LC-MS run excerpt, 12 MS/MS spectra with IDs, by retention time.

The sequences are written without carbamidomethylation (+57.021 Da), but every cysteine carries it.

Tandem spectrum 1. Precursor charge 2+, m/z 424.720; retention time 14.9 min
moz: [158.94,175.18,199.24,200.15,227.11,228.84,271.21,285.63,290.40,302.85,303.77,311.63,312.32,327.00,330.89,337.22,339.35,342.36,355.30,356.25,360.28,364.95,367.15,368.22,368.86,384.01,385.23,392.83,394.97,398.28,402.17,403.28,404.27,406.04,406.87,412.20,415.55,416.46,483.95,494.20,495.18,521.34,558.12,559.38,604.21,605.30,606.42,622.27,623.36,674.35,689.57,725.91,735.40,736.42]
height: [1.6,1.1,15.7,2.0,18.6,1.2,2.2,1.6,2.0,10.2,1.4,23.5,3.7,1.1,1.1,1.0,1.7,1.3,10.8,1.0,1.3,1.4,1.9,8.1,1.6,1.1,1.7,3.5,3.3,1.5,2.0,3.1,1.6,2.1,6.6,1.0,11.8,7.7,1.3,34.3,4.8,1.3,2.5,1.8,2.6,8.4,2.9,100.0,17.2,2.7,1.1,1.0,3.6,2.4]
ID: ILQGM(+15.99)DR - 0.99
Elemental formula: C34H61N11O12S
Cleavages seen: 4 of 6
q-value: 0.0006
Taxon: Trypanosoma brucei
Neutral mass: 847.425 Da
Labelled peaks: y4 (494.20) | y5 (622.27) | y5^2 (311.63) | y6 (735.40) | y6^2 (368.22) | b2 (227.11) | b3 (355.30) | b6 (674.35) | y5-H2O (604.21) | y5-NH3 (605.30) | y5-H2O^2 (302.85) | a2 (199.24) | precursor-H2O^2 (415.55) | b3 isotope (356.25) | y4 isotope (495.18) | y5-NH3 isotope (606.42) | y5 isotope (623.36)

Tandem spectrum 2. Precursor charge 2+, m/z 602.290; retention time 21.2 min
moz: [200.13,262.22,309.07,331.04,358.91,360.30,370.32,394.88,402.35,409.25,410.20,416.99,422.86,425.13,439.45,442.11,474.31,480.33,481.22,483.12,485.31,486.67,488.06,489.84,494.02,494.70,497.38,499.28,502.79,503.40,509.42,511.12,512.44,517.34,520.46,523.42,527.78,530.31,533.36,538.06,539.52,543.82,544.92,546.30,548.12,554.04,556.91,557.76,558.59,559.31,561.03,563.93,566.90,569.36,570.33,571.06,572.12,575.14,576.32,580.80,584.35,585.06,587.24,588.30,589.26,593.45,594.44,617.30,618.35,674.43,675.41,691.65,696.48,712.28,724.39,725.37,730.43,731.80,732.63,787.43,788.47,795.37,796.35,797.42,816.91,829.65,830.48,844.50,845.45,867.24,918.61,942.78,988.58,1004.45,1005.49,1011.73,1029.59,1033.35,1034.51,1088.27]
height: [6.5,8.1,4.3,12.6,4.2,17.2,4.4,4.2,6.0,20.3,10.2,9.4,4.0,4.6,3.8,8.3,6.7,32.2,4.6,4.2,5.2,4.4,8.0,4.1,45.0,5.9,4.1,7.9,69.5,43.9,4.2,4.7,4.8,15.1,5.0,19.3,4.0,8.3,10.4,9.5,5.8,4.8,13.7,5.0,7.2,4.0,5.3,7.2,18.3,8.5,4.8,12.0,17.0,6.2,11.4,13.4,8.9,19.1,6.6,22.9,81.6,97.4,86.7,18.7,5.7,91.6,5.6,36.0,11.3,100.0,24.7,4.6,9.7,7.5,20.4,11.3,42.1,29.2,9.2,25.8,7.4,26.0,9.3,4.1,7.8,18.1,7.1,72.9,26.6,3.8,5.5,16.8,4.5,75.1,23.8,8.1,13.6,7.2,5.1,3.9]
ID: AQCGLGHAFSR - 0.99
Elemental formula: C50H78N18O15S
Cleavages seen: 10 of 10
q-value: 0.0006
Taxon: Trypanosoma brucei
Neutral mass: 1202.565 Da
Labelled peaks: y2 (262.22) | y3 (409.25) | y4 (480.33) | y5 (617.30) | y6 (674.43) | y7 (787.43) | y8 (844.50) | y9 (1004.45) | y9^2 (502.79) | y10^2 (566.90) | b2 (200.13) | b3 (360.30) | b5 (530.31) | b6 (587.24) | b7 (724.39) | b8 (795.37) | b10 (1029.59) | b6-H2O (569.36) | b6-NH3 (570.33) | a6 (559.31) | precursor-H2O^2 (593.45) | y4 isotope (481.22) | b6 isotope (588.30) | y5 isotope (618.35) | y6 isotope (675.41) | b7 isotope (725.37) | y7 isotope (788.47) | b8 isotope (796.35) | y8 isotope (845.45) | y9 isotope (1005.49)

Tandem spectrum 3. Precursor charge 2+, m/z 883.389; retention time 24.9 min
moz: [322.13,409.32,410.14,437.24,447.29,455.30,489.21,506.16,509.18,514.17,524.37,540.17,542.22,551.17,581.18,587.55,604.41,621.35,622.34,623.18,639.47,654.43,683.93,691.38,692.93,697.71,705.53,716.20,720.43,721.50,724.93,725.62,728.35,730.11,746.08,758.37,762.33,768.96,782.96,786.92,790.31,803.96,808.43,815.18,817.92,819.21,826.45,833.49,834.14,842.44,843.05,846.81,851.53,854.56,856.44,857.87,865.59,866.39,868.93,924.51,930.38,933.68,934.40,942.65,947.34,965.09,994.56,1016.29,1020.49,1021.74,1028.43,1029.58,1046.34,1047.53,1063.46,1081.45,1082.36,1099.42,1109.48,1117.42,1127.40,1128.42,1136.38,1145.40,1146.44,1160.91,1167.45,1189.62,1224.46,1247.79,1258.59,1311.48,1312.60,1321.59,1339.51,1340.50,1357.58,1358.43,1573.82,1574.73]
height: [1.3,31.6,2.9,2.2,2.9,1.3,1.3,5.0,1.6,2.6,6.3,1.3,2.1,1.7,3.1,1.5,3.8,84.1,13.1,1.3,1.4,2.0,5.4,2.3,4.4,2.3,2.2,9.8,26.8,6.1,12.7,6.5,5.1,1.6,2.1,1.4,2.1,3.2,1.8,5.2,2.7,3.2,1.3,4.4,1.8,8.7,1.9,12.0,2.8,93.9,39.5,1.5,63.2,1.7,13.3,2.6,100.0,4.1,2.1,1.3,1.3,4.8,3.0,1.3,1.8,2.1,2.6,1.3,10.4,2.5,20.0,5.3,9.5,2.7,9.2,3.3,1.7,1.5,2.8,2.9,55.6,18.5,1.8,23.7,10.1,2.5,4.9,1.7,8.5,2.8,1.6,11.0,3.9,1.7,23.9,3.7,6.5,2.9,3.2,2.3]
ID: EGMHSGM(+15.99)SGGVVPDSFR - 0.99
Elemental formula: C72H112N22O26S2
Cleavages seen: 10 of 16
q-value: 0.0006
Taxon: Trypanosoma brucei
Neutral mass: 1764.763 Da
Labelled peaks: y3 (409.32) | y5 (621.35) | y6 (720.43) | y10 (1020.49) | y11 (1167.45) | y13 (1311.48) | y14^2 (724.93) | y15^2 (790.31) | b5 (542.22) | b7 (746.08) | b8 (833.49) | b11 (1046.34) | b12 (1145.40) | b14 (1357.58) | y4-H2O (506.16) | b4-H2O (437.24) | b6-H2O (581.18) | b7-H2O (728.35) | b8-H2O (815.18) | b11-H2O (1028.43) | b12-H2O (1127.40) | b14-H2O (1339.51) | a5 (514.17) | a12 (1117.42) | y7 or y16^2 (819.21) | y12 or b13-H2O (1224.46) | y3 isotope (410.14) | y5 isotope (622.34) | y6 isotope (721.50) | b11-H2O isotope (1029.58) | b11 isotope (1047.53) | b12-H2O isotope (1128.42) | b12 isotope (1146.44) | y13 isotope (1312.60) | b14-H2O isotope (1340.50) | b14 isotope (1358.43)

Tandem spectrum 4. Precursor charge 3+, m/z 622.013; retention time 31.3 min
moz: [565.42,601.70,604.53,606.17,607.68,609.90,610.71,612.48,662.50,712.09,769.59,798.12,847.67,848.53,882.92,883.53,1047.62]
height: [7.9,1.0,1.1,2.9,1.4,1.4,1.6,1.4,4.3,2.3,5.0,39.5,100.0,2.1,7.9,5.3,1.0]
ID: VAVGDVIYIESSTGAVKR - 0.90
Elemental formula: C82H138N22O27
Cleavages seen: 8 of 17
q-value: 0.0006
Taxon: Trypanosoma brucei
Neutral mass: 1863.017 Da
Labelled peaks: y10 (1047.62) | y11^2 (606.17) | y12^2 (662.50) | y13^2 (712.09) | y14^2 (769.59) | y15^2 (798.12) | y16^2 (847.67) | y17^2 (882.92)

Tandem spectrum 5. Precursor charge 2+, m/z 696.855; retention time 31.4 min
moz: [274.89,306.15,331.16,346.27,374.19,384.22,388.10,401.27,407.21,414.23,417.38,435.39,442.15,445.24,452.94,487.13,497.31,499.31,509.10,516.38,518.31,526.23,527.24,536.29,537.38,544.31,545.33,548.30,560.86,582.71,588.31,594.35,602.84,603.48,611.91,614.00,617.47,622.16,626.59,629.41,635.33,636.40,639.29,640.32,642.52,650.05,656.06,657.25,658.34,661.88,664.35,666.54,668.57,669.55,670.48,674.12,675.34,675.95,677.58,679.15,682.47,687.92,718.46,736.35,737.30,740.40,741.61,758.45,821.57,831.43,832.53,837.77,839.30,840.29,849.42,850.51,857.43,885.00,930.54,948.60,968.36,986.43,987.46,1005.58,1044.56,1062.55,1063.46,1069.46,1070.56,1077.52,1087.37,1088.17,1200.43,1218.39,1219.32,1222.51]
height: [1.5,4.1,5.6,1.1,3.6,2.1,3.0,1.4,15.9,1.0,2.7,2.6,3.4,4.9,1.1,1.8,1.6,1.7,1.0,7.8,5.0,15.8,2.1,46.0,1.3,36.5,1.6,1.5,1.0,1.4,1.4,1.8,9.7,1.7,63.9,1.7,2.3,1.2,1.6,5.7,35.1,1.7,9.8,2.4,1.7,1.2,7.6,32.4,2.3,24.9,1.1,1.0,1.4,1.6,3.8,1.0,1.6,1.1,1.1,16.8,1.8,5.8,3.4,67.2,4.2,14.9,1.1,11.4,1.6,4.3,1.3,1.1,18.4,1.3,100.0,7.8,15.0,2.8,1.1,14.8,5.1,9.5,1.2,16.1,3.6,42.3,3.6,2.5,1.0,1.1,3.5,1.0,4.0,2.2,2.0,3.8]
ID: GLCGGVLTVETMR - 0.99
Elemental formula: C57H101N17O19S2
Cleavages seen: 10 of 12
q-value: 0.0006
Taxon: Trypanosoma brucei
Neutral mass: 1391.695 Da
Labelled peaks: y2 (306.15) | y3 (407.21) | y4 (536.29) | y5 (635.33) | y6 (736.35) | y7 (849.42) | y8 (948.60) | y9 (1005.58) | y10 (1062.55) | y11 (1222.51) | y11^2 (611.91) | b3 (331.16) | b4 (388.10) | b5 (445.24) | b6 (544.31) | b7 (657.25) | b8 (758.45) | b9 (857.43) | b10 (986.43) | y4-H2O (518.31) | y6-H2O (718.46) | y7-H2O (831.43) | y10-H2O (1044.56) | y11-H2O^2 (602.84) | b6-H2O (526.23) | b7-H2O (639.29) | b8-H2O (740.40) | b9-H2O (839.30) | b11-H2O (1069.46) | a7 (629.41) | precursor-H2O^2 (687.92) | y4 isotope (537.38) | b6 isotope (545.33) | y5 isotope (636.40) | b7 isotope (658.34) | y6 isotope (737.30) | y7-H2O isotope (832.53) | b9-H2O isotope (840.29) | y7 isotope (850.51) | y10 isotope (1063.46) | b11-H2O isotope (1070.56)

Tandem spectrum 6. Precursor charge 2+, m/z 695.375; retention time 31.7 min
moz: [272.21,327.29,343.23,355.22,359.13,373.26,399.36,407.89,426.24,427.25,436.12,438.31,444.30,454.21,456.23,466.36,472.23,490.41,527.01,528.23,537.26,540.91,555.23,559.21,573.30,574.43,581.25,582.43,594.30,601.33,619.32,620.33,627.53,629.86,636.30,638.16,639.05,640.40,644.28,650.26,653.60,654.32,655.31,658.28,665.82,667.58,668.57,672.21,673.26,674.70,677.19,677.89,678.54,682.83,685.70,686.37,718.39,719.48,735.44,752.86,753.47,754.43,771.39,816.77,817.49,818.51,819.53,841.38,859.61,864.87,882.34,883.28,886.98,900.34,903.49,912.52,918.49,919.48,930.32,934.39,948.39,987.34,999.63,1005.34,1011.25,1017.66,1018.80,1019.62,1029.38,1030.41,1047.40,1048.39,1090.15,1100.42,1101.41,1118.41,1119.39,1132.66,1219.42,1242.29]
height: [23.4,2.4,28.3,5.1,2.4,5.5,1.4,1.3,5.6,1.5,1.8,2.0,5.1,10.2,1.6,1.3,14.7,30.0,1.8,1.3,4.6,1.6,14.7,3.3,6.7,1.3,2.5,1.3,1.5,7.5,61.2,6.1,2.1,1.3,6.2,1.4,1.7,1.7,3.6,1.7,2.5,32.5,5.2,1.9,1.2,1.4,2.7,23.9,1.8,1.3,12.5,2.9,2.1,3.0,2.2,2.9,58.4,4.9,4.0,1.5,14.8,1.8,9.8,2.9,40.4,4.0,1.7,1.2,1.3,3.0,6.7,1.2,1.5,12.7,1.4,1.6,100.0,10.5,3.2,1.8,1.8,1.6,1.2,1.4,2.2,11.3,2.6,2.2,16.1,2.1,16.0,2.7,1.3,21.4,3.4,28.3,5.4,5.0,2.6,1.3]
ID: LGSDVTVVEFAPR - 0.99
Elemental formula: C62H100N16O20
Cleavages seen: 9 of 12
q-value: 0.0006
Taxon: Trypanosoma brucei
Neutral mass: 1388.735 Da
Labelled peaks: y2 (272.21) | y3 (343.23) | y4 (490.41) | y5 (619.32) | y6 (718.39) | y7 (817.49) | y8 (918.49) | y9 (1017.66) | y10 (1132.66) | b4 (373.26) | b5 (472.23) | b6 (573.30) | b7 (672.21) | b8 (771.39) | b9 (900.34) | b10 (1047.40) | b4-H2O (355.22) | b5-H2O (454.21) | b6-H2O (555.23) | b7-H2O (654.32) | b8-H2O (753.47) | b10-H2O (1029.38) | b11-H2O (1100.42) | a5 (444.30) | precursor-H2O^2 (686.37) | b6 isotope (574.43) | y5 isotope (620.33) | b7-H2O isotope (655.31) | b7 isotope (673.26) | y6 isotope (719.48) | b8-H2O isotope (754.43) | y7 isotope (818.51) | y8 isotope (919.48) | y9 isotope (1018.80) | b10-H2O isotope (1030.41) | b10 isotope (1048.39) | b11-H2O isotope (1101.41)

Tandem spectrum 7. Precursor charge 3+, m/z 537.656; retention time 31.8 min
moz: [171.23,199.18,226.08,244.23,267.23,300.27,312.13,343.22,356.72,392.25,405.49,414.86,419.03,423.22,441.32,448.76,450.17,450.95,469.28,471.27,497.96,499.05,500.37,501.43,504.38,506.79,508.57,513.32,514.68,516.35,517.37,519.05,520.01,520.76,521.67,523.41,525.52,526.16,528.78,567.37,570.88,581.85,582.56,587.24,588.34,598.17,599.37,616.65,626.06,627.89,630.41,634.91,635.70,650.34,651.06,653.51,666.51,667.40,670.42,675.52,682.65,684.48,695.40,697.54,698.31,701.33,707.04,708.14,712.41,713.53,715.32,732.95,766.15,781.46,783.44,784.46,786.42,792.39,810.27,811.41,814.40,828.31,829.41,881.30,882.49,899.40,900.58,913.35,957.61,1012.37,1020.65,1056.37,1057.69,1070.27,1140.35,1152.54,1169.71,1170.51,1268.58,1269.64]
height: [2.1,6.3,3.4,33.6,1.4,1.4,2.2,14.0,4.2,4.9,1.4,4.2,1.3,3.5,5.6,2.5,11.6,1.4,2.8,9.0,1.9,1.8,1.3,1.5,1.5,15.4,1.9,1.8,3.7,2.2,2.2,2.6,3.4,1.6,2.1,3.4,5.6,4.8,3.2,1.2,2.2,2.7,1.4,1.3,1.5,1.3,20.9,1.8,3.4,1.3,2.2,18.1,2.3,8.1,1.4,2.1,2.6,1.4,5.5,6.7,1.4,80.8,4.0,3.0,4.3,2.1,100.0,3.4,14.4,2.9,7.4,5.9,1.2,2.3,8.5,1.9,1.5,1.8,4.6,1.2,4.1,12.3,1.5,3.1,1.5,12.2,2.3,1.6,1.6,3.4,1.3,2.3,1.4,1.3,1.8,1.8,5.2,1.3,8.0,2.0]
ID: VVLSSTGALALQQVPK - 0.99
Elemental formula: C72H127N19O22
Cleavages seen: 10 of 15
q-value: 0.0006
Taxon: Trypanosoma brucei
Neutral mass: 1609.946 Da
Labelled peaks: y2 (244.23) | y3 (343.22) | y4 (471.27) | y5 (599.37) | y6 (712.41) | y6^2 (356.72) | y7 (783.44) | y7^2 (392.25) | y8^2 (448.76) | y13^2 (650.34) | y14^2 (707.04) | b2 (199.18) | b3 (312.13) | b8 (715.32) | b9 (828.31) | b9^2 (414.86) | b10 (899.40) | b10^2 (450.17) | b11^2 (506.79) | b12^2 (570.88) | b13^2 (634.91) | b14^2 (684.48) | b15^2 (732.95) | y2-H2O (226.08) | y6-NH3 (695.40) | b10-H2O^2 (441.32) | y6 isotope (713.53) | y7 isotope (784.46) | b9 isotope (829.41) | b10 isotope (900.58)

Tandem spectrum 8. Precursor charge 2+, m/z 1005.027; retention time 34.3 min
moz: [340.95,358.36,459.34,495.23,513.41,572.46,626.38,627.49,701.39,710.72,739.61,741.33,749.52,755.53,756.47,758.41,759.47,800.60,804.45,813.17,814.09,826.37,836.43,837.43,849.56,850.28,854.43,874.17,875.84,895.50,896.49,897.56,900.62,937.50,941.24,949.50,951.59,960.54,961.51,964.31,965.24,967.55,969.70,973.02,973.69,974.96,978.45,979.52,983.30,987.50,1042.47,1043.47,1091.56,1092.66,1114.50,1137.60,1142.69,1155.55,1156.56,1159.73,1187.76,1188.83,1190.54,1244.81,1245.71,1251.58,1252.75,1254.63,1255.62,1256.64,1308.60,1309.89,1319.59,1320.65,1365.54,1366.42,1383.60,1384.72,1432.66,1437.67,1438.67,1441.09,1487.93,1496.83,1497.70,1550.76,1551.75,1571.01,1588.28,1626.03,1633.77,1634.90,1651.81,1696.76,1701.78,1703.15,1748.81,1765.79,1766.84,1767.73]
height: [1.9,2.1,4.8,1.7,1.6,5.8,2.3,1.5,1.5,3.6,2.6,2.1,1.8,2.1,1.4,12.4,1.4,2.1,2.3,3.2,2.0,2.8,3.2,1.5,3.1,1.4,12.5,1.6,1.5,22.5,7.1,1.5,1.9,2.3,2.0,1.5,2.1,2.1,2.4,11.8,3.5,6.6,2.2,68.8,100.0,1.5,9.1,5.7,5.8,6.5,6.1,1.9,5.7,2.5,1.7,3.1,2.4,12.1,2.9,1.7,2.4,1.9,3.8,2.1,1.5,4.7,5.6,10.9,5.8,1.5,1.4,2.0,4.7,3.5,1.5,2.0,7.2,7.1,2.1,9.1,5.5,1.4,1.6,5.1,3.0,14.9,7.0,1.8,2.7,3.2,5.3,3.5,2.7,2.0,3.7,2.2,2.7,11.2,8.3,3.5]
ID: GAAIAELEVLM(+15.99)HGEITNPK - 0.99
Elemental formula: C87H145N23O29S
Cleavages seen: 12 of 18
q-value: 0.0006
Taxon: Trypanosoma brucei
Neutral mass: 2008.039 Da
Labelled peaks: y4 (459.34) | y5 (572.46) | y6 (701.39) | y7 (758.41) | y8 (895.50) | y9 (1042.47) | y10 (1155.55) | y11 (1254.63) | y12 (1383.60) | y13 (1496.83) | b7 (626.38) | b9 (854.43) | b10 (967.55) | b12 (1251.58) | b13 (1308.60) | b14 (1437.67) | b15 (1550.76) | b16 (1651.81) | b17 (1765.79) | y7-NH3 (741.33) | y10-H2O (1137.60) | b6-H2O (495.23) | b9-H2O (836.43) | b10-H2O (949.50) | b16-H2O (1633.77) | b17-NH3 (1748.81) | y7 isotope (759.47) | b9-H2O isotope (837.43) | y8 isotope (896.49) | y9 isotope (1043.47) | y10 isotope (1156.56) | y11 isotope (1255.62) | y12 isotope (1384.72) | b14 isotope (1438.67) | y13 isotope (1497.70) | b15 isotope (1551.75) | b16-H2O isotope (1634.90) | b17 isotope (1766.84)

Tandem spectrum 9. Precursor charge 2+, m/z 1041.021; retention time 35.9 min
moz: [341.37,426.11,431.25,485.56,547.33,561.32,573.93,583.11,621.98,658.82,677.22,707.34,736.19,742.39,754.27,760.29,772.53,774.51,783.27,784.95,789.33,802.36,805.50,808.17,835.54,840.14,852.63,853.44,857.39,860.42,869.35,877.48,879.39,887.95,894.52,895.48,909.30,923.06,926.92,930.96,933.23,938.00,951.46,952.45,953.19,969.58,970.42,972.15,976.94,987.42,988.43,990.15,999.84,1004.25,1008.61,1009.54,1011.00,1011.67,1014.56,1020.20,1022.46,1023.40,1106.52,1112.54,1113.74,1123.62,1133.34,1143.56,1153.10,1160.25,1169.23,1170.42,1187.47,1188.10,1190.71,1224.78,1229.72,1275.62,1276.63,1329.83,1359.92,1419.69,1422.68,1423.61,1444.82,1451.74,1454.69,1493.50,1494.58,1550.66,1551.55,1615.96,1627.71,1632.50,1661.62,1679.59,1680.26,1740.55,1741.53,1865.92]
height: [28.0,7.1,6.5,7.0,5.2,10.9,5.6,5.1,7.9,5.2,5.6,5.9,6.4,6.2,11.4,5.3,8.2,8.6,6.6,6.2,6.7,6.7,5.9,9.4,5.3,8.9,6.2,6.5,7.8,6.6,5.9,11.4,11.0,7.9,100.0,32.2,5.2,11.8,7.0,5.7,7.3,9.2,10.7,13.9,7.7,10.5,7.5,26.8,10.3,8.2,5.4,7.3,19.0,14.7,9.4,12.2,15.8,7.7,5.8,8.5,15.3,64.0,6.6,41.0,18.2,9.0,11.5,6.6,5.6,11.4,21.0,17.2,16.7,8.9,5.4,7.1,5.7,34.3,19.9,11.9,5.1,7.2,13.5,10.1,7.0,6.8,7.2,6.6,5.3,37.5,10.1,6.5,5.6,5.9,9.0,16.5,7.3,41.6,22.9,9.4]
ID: SQSVEGAM(+15.99)YAFPTIELPPK - 0.99
Elemental formula: C94H145N21O30S
Cleavages seen: 10 of 18
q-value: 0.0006
Taxon: Trypanosoma brucei
Neutral mass: 2080.027 Da
Labelled peaks: y3 (341.37) | y5 (583.11) | y8 (894.52) | y10 (1112.54) | y11 (1275.62) | y12 (1422.68) | y14 (1550.66) | y15 (1679.59) | y17 (1865.92) | b11 (1187.47) | b15 (1627.71) | b16 (1740.55) | y8-NH3 (877.48) | b8-NH3 (789.33) | b9-H2O (951.46) | b9-NH3 (952.45) | b10-H2O (1022.46) | b10-NH3 (1023.40) | y8 isotope (895.48) | y11 isotope (1276.63) | y12 isotope (1423.61) | y14 isotope (1551.55) | b16 isotope (1741.53)

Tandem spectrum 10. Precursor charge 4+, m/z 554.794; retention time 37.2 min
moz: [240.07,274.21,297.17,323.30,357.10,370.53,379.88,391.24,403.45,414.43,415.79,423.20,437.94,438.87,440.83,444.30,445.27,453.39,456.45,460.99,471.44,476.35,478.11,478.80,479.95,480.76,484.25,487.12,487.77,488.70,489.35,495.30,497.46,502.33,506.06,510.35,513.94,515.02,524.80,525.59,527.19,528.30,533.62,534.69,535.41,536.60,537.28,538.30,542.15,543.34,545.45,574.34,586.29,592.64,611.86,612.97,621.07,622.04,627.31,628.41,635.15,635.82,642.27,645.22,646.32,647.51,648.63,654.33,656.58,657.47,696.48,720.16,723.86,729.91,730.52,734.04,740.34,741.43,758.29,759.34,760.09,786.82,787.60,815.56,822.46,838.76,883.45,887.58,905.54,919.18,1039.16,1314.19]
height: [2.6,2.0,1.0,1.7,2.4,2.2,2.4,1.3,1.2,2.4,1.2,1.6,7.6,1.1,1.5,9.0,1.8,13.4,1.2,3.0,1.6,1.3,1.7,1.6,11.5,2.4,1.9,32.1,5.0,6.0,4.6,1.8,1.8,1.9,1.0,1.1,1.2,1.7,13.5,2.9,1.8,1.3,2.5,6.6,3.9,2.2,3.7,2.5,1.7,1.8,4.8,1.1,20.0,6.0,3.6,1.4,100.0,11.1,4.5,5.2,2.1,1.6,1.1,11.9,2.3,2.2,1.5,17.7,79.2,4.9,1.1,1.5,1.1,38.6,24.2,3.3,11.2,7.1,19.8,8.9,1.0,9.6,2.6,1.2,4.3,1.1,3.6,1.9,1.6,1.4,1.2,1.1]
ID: QQGFLALFAGDTGEIKHEVR - 0.99
Elemental formula: C99H154N28O30
Cleavages seen: 7 of 19
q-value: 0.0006
Taxon: Trypanosoma brucei
Neutral mass: 2215.147 Da
Labelled peaks: y10^2 (592.64) | y11^2 (621.07) | y11^3 (414.43) | y12^2 (656.58) | y13^2 (729.91) | y13^3 (487.12) | y14^2 (786.82) | y14^3 (524.80) | y16^3 (586.29) | y17^3 (635.15) | b6 (645.22) | b7 (758.29) | b8^2 (453.39) | y11-H2O^2 (611.86) | b2-NH3 (240.07) | b6-H2O (627.31) | b6-NH3 (628.41) | b7-H2O (740.34) | b4-NH3 or b8-H2O^2 (444.30) | b6 isotope (646.32) | b7 isotope (759.34)

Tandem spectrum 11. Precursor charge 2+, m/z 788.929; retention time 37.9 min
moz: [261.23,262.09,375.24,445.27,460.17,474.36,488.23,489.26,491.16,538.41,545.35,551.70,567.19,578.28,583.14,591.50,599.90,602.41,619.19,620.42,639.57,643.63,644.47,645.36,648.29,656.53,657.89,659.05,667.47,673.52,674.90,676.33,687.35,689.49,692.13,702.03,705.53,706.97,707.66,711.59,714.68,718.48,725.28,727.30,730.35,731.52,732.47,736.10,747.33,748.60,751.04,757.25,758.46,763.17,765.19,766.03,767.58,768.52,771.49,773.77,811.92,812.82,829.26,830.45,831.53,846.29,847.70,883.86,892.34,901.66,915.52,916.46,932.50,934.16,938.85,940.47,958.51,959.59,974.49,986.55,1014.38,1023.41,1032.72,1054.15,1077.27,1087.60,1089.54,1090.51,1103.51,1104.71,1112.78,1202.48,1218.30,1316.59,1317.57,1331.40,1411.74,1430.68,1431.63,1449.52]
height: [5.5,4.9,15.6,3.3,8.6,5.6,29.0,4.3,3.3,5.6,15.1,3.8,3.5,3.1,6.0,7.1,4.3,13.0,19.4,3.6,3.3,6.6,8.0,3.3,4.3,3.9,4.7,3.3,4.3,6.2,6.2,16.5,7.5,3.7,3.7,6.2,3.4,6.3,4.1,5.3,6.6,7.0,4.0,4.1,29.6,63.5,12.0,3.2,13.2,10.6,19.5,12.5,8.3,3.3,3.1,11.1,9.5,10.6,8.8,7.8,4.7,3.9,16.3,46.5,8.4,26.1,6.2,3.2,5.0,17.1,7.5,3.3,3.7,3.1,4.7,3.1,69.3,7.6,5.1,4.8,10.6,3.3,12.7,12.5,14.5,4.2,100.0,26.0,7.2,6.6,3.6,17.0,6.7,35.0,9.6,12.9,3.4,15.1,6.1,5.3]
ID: LM(+15.99)NIMGAVSVADIVK - 0.99
Elemental formula: C68H121N17O21S2
Cleavages seen: 12 of 14
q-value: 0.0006
Taxon: Trypanosoma brucei
Neutral mass: 1575.843 Da
Labelled peaks: y4 (474.36) | y5 (545.35) | y6 (644.47) | y7 (731.52) | y8 (830.45) | y9 (901.66) | y10 (958.51) | y11 (1089.54) | y12 (1202.48) | y13 (1316.59) | b2 (261.23) | b3 (375.24) | b4 (488.23) | b5 (619.19) | b6 (676.33) | b7 (747.33) | b8 (846.29) | b10 (1032.72) | b11 (1103.51) | b13 (1331.40) | b14 (1430.68) | y10-H2O (940.47) | b7-NH3 (730.35) | b8-NH3 (829.26) | b9-H2O (915.52) | b10-H2O (1014.38) | a4 (460.17) | a6 (648.29) | b4 isotope (489.26) | y6 isotope (645.36) | y7 isotope (732.47) | y8 isotope (831.53) | y10 isotope (959.59) | y11 isotope (1090.51) | y13 isotope (1317.57) | b14 isotope (1431.63)

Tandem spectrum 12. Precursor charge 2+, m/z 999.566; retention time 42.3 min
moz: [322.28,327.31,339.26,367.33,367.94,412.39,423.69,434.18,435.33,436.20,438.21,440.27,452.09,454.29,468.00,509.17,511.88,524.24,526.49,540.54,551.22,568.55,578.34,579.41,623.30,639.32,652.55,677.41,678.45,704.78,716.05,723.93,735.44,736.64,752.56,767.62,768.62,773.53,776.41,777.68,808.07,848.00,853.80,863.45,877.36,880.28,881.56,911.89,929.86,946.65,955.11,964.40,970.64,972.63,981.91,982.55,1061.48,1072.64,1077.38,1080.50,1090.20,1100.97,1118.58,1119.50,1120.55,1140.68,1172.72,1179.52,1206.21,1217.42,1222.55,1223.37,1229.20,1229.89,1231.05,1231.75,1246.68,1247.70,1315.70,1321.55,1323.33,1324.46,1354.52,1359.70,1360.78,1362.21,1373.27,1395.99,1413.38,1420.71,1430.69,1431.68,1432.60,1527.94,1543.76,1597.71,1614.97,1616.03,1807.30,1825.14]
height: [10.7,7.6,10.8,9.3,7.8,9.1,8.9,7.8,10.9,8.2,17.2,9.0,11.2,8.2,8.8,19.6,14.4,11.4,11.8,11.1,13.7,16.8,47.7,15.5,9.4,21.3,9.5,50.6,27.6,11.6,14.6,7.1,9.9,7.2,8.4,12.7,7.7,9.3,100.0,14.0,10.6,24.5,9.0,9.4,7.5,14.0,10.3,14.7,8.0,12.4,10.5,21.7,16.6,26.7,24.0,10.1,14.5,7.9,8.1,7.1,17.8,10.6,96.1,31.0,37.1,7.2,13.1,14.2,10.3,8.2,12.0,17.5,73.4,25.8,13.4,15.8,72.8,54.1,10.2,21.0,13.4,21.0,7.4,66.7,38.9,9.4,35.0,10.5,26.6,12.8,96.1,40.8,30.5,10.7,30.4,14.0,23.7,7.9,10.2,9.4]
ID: AALQAIALQLNDVVGSMKR - 0.99
Elemental formula: C86H152N26O26S
Cleavages seen: 10 of 18
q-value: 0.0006
Taxon: Trypanosoma brucei
Neutral mass: 1997.117 Da
Labelled peaks: y3 (434.18) | y5 (578.34) | y6 (677.41) | y7 (776.41) | y10 (1118.58) | y11 (1246.68) | y12 (1359.70) | y13 (1430.69) | y13^2 (716.05) | y14 (1543.76) | y15 (1614.97) | y15^2 (808.07) | b6 (568.55) | b7 (639.32) | b8 (752.56) | b12 (1222.55) | b13 (1321.55) | b14 (1420.71) | b4-NH3 (367.33) | b5-NH3 (438.21) | b6-NH3 (551.22) | b8-NH3 (735.44) | y5 isotope (579.41) | y6 isotope (678.45) | y10 isotope (1119.50) | y11 isotope (1247.70) | y12 isotope (1360.78) | y13 isotope (1431.68) | y15 isotope (1616.03)

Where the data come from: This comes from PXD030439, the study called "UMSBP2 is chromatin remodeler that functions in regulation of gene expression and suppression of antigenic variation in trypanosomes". Source organism: Trypanosoma brucei. The sample: material: cell lysate; treatment: affinity pull-down with TbUMSBP2 bait; extract: high-salt eluate, SDS-PAGE gel band, tryptic digest. Cleavage enzyme: trypsin. Fragment spectra were generated by CID and measured on LTQ Orbitrap. MS2 resolution: low (0.5 m/z tolerance).